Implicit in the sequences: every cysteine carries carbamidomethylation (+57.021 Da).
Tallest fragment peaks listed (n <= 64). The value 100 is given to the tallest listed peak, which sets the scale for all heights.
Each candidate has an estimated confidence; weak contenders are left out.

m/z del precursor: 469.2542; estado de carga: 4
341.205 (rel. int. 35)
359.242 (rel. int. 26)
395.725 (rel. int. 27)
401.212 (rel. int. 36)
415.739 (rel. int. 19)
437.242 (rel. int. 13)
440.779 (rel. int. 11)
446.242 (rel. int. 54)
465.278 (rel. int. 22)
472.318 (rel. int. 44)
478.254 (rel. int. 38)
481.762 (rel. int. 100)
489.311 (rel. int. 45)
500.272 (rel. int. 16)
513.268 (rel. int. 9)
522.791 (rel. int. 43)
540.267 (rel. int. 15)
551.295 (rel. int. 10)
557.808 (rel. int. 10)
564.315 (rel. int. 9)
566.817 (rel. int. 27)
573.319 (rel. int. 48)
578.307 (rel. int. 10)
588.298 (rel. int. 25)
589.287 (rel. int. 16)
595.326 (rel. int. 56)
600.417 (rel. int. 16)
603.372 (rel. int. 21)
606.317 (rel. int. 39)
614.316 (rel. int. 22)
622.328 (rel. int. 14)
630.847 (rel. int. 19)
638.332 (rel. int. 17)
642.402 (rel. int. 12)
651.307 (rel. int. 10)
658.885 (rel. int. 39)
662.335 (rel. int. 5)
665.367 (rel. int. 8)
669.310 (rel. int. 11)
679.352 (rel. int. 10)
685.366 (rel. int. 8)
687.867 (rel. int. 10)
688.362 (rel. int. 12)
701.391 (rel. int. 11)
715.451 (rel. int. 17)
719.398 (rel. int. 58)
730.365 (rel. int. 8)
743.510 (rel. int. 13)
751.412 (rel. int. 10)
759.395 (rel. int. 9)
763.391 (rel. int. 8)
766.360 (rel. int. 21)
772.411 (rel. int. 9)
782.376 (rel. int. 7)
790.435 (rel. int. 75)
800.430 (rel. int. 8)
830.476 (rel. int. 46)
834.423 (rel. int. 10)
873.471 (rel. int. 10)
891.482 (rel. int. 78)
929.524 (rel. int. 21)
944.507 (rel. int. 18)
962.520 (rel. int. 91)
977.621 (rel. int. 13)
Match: SLAEVNAGGIATAIQHHGK
Certainty: very strong, 99%
Other possibilities: none
Chemical formula: C80H132N26O26
Monoisotopic mass: 1872.9806 Da
Neutral mass: 1872.988 Da
Residues whose order the peaks leave open: S1-V5, G9-I10, H16-K19
Fragment assignments: 395.725 [y7++]; 437.242 [y8-H2O++]; 446.242 [y8++]; 478.254 [y4]; 481.762 [y9++]; 500.272 [b5]; 557.808 [y11-H2O++]; 566.817 [y11++]; 589.287 [y5-NH3]; 595.326 [y12++]; 606.317 [y5]; 614.316 [b6]; 622.328 [y13-NH3++]; 630.847 [y13++]; 679.352 [y14-NH3++]; 687.867 [y14++]; 719.398 [y6]; 782.376 [b9-NH3]; 790.435 [y7]; 873.471 [y8-H2O]; 891.482 [y8]; 944.507 [y9-H2O]; 962.520 [y9]

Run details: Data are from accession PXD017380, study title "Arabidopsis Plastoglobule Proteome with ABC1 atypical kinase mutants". Sample species: Arabidopsis thaliana. Conditions of this sample: strain: Col-0; time: 2.5 weeks growth; medium: soil, 16 hour photoperiod. The peptides result from digestion with trypsin. Instrument for these spectra: Q Exactive.